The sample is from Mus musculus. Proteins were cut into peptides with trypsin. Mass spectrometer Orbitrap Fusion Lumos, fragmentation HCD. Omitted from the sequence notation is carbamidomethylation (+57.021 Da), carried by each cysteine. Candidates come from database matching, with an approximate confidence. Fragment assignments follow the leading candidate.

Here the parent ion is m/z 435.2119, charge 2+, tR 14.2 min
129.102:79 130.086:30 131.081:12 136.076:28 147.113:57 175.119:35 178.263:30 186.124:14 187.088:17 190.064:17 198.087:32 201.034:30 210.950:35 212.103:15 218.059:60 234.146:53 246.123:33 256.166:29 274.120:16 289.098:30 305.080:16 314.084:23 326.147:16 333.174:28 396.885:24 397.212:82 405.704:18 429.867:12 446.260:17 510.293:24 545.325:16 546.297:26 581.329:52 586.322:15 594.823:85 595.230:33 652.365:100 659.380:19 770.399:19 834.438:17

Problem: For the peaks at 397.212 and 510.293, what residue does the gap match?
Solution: The distance between the peaks is 113.081, which fits the residue mass of leucine or isoleucine (L/I), 113.084.

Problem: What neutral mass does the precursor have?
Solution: First m/z − 1.00728, then × 2: 868.409 Da.

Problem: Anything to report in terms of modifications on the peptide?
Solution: No, there is none to report.

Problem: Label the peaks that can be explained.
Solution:
  147.113 y1 +K
  234.146 y2 +S
  397.212 y3 +Y
  510.293 y4 +I
  581.329 y5 +A
  652.365 y6 +A
  218.059 b2 +GC
  289.098 b3 +A
  129.102 y1-H2O
  130.086 y1-NH3
  190.064 a2
  256.166 int. AAI
  136.076 imm(Y)

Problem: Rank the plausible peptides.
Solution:
1. GCAAIYSK, high, 99%

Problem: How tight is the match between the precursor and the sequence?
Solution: Calculated m/z 435.2129 implies an error of -2.3 ppm.

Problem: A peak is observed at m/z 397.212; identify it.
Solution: The peak at m/z 397.212 is the ion y3, which here means the last 3 residues (YSK), charge 1+.

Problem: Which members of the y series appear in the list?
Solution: y1, y2, y3, y4, y5 and y6.